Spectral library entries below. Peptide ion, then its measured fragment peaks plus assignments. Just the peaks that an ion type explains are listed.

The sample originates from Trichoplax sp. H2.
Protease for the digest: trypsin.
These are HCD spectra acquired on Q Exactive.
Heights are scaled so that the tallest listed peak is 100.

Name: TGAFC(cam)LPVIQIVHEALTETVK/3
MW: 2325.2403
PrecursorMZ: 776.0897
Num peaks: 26
169.133 18 internal-PV-CO
197.128 27 internal-PV
201.122 12 internal-TV
230.113 62 b3
242.149 9 internal-IQ
246.126 24 internal-C(cam)L-CO
246.180 9 y2
274.121 9 internal-C(cam)L
308.105 15 internal-FC(cam)
310.210 15 internal-LPV
347.227 10 y3
379.141 9 internal-AFC(cam)
438.269 15 internal-PVIQ
551.352 12 internal-PVIQI
740.917 20 y13++
761.433 11 y7
838.979 100 y15++
890.474 14 y8
895.520 36 y16++
975.532 24 y17++
1027.539 17 y9
1049.059 11 y18++
1126.608 26 y10
1239.687 11 y11
1367.750 13 y12
1676.943 9 y15
ID confidence: confident

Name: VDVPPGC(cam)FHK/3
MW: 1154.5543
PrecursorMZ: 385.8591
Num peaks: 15
84.081 49 imm. K-NH3
110.071 32 imm. H
120.081 100 imm. F
129.102 36 y1-H2O
130.087 20 y1-NH3
147.113 22 y1
187.107 32 a2
215.102 23 b2
373.174 10 y6++
413.227 4 y3-H2O
421.702 40 y7++
648.287 5 y5
696.288 4 internal-PPGC(cam)FH
745.346 26 y6
842.395 4 y7
ID confidence: confident

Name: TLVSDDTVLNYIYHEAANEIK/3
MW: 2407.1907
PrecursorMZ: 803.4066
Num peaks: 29
173.127 4 internal-TV-CO
187.108 6 internal-VS
187.143 100 a2
200.138 4 internal-LN-CO
201.122 3 internal-TV
215.138 60 b2
228.133 5 internal-LN
244.092 5 internal-NE
260.195 7 y2
314.206 7 b3
391.197 3 internal-LNY
417.160 3 internal-VSDD
419.139 5 internal-SDDT
645.350 6 y6
732.859 3 y12++
774.395 5 y7
789.399 7 y13++
838.934 4 y14++
839.434 4 y14++ 13C
889.455 3 y15++
911.455 8 y8
1004.472 3 y17++
1047.997 8 y18++
1074.514 13 y9
1097.531 8 y19++
1187.601 9 y10
1350.664 5 y11
1464.701 8 y12
1577.787 7 y13
ID confidence: confident